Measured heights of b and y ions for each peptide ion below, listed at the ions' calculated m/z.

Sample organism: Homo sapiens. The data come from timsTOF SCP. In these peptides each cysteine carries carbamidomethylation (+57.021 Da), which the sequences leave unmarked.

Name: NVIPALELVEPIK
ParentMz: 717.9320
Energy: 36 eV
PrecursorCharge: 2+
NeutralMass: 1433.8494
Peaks
214.119 = 78 <b2>
327.203 = 100 <b3>
357.250 = 99 <y3>
424.255 = 33 <b4>
486.292 = 74 <y4>
585.361 = 47 <y5>
608.377 = 45 <b6>
698.445 = 62 <y6>
737.419 = 79 <b7>
827.487 = 41 <y7>
940.571 = 89 <y8>
949.572 = 44 <b9>
1108.661 = 76 <y10>
1221.745 = 77 <y11>

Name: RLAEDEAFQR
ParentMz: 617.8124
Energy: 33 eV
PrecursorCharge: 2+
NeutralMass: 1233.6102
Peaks
303.178 = 47 <y2>
470.272 = 47 <b4>
521.283 = 41 <y4>
585.299 = 100 <b5>
650.326 = 22 <y5>
714.342 = 40 <b6>
785.379 = 39 <b7>
932.447 = 37 <b8>
965.432 = 19 <y8>
1060.506 = 34 <b9>
1078.516 = 32 <y9>

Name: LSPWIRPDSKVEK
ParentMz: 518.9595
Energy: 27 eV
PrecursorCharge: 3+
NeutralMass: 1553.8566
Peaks
479.769 = 82 <y8(2+)>
536.311 = 78 <y9(2+)>
629.351 = 91 <y10(2+)>
677.878 = 100 <y11(2+)>
721.394 = 88 <y12(2+)>
802.430 = 7 <y7>

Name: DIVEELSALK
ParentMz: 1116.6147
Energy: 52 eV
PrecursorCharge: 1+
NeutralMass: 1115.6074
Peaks
418.266 = 100 <y4>
457.229 = 83 <b4>
586.272 = 74 <b5>
699.356 = 39 <b6>
786.388 = 51 <b7>
789.435 = 46 <y7>
857.425 = 63 <b8>
888.504 = 51 <y8>

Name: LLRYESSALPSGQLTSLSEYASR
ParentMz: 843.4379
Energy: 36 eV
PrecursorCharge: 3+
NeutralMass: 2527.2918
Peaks
262.151 = 43 <y2>
333.188 = 42 <y3>
456.725 = 78 <y8(2+)>
460.745 = 67 <b8(2+)>
496.251 = 61 <y4>
517.287 = 94 <b9(2+)>
563.791 = 85 <y10(2+)>
565.814 = 83 <b10(2+)>
625.294 = 42 <y5>
701.870 = 68 <b13(2+)>
712.326 = 62 <y6>
748.373 = 95 <y14(2+)>
758.412 = 95 <b14(2+)>
804.915 = 62 <y15(2+)>
825.410 = 44 <y7>
908.994 = 61 <b17(2+)>
912.442 = 71 <y8>
920.484 = 51 <b8>
1013.490 = 20 <y9>
1033.568 = 63 <b9>
1098.563 = 99 <b20(2+)>
1126.574 = 35 <y10>
1217.652 = 48 <b11>
1274.674 = 100 <b12>
1311.654 = 56 <y12>
1402.733 = 6 <b13>

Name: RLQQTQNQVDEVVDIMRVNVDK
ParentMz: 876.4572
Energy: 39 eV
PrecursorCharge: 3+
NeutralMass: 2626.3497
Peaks
262.140 = 38 <y2>
361.208 = 61 <y3>
475.251 = 40 <y4>
499.262 = 74 <b8(2+)>
548.797 = 97 <b9(2+)>
574.320 = 94 <y5>
594.824 = 100 <y10(2+)>
606.310 = 71 <b10(2+)>
644.358 = 97 <y11(2+)>
708.879 = 86 <y12(2+)>
720.365 = 73 <b12(2+)>
730.421 = 33 <y6>
766.393 = 35 <y13(2+)>
815.927 = 34 <y14(2+)>
827.413 = 67 <b14(2+)>
869.459 = 33 <b7>
974.545 = 18 <y8>
997.517 = 38 <b8>
1188.641 = 33 <y10>
1211.613 = 29 <b10>

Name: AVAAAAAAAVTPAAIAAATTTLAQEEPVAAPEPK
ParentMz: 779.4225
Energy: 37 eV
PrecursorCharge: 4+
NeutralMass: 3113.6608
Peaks
244.166 = 50 <y2>
313.187 = 35 <b4>
356.205 = 58 <y7(2+)>
384.224 = 28 <b5>
404.732 = 82 <y8(2+)>
455.261 = 51 <b6>
469.253 = 100 <y9(2+)>
470.261 = 91 <y4>
526.298 = 43 <b7>
541.298 = 55 <y5>
597.336 = 67 <b8>
612.335 = 62 <y6>
633.322 = 69 <y12(2+)>
668.373 = 65 <b9>
711.404 = 50 <y7>
767.441 = 50 <b10>
808.456 = 93 <y8>
841.436 = 48 <y16(2+)>
868.489 = 30 <b11>
912.473 = 68 <y18(2+)>
937.499 = 44 <y9>
1066.542 = 23 <y10>
1265.637 = 45 <y12>

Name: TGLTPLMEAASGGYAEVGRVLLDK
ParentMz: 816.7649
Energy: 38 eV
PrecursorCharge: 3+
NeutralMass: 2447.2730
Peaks
262.140 = 59 <y2>
272.160 = 76 <b3>
373.208 = 75 <b4>
375.224 = 35 <y3>
450.287 = 74 <y8(2+)>
470.261 = 38 <b5>
488.308 = 30 <y4>
583.345 = 33 <b6>
732.396 = 50 <y14(2+)>
767.915 = 66 <y15(2+)>
867.955 = 71 <y17(2+)>
899.567 = 54 <y8>
933.475 = 69 <y18(2+)>
990.017 = 67 <y19(2+)>
1028.610 = 41 <y9>
1037.536 = 81 <b21(2+)>
1038.543 = 100 <y20(2+)>
1089.067 = 32 <y21(2+)>
1099.647 = 47 <y10>
1463.785 = 49 <y14>

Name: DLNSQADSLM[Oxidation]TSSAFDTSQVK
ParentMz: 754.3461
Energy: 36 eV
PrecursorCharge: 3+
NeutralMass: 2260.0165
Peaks
343.161 = 61 <b3>
374.240 = 67 <y3>
461.272 = 62 <y4>
558.252 = 39 <b5>
562.320 = 61 <y5>
629.289 = 41 <b6>
677.346 = 65 <y6>
816.875 = 50 <y15(2+)>
824.415 = 100 <y7>
831.348 = 24 <b8>
982.484 = 43 <y9>
1069.516 = 12 <y10>
1170.564 = 27 <y11>

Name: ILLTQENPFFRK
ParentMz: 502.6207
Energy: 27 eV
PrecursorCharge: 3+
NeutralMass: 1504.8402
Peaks
227.175 = 27 <b2>
347.705 = 16 <y5(2+)>
450.282 = 50 <y3>
533.277 = 52 <y8(2+)>
583.801 = 40 <y9(2+)>
597.351 = 32 <y4>
640.343 = 100 <y10(2+)>
694.404 = 64 <y5>
696.885 = 40 <y11(2+)>
808.446 = 37 <y6>
812.451 = 13 <b7>
909.504 = 25 <b8>
937.489 = 34 <y7>
1065.548 = 27 <y8>
1166.595 = 27 <y9>

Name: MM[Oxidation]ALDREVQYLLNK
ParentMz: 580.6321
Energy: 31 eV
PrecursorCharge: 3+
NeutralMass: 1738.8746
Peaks
279.083 = 67 <b2>
374.240 = 51 <y3>
463.204 = 68 <b4>
487.324 = 58 <y4>
545.755 = 100 <b9(2+)>
581.833 = 82 <y9(2+)>
627.286 = 64 <b10(2+)>
639.346 = 99 <y10(2+)>
650.387 = 78 <y5>
695.888 = 86 <y11(2+)>
731.407 = 76 <y12(2+)>
740.370 = 88 <b12(2+)>
778.446 = 64 <y6>
804.924 = 72 <y13(2+)>
1090.502 = 46 <b9>

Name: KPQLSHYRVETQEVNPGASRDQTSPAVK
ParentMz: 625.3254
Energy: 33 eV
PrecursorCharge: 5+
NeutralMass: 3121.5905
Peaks
246.181 = 71 <y2>
414.271 = 77 <y4>
427.730 = 100 <b7(2+)>
501.303 = 29 <y5>
554.330 = 49 <b5>
580.307 = 58 <y11(2+)>
608.818 = 67 <y12(2+)>
657.344 = 39 <y13(2+)>
691.389 = 55 <b6>
714.365 = 50 <y14(2+)>
763.900 = 87 <y15(2+)>
798.910 = 77 <b13(2+)>
848.444 = 93 <b14(2+)>
1139.588 = 30 <b20(2+)>

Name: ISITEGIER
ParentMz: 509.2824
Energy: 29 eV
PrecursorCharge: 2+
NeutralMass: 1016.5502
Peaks
304.162 = 55 <y2>
415.255 = 27 <b4>
417.246 = 39 <y3>
474.267 = 55 <y4>
601.319 = 29 <b6>
603.310 = 35 <y5>
704.357 = 100 <y6>
817.441 = 55 <y7>
904.473 = 75 <y8>